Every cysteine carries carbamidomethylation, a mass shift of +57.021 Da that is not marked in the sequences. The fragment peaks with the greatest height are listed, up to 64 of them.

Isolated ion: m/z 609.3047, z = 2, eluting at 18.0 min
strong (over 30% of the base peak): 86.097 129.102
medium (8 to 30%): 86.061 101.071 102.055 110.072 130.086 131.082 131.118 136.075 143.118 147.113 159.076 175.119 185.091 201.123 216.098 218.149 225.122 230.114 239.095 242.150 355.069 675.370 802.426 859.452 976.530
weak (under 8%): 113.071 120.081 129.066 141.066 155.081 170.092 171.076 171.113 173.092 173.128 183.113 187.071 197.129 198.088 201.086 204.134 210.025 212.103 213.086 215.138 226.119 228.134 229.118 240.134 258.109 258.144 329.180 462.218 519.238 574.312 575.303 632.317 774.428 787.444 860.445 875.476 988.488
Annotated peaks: none made
Candidate: unassigned
Measured neutral mass: 1216.595 Da

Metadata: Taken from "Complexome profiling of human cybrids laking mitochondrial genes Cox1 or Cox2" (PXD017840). Sample species: Homo sapiens. The sample: run type: fraction series; strain: 143B osteosarcoma-derived cybrid; genotype: lacking mitochondrial MT-CO1 (Cox1); extract: blue-native gel slice, in-gel tryptic digest; fraction: 36. Digest: trypsin. The instrument was Q Exactive, and the fragmentation method was HCD.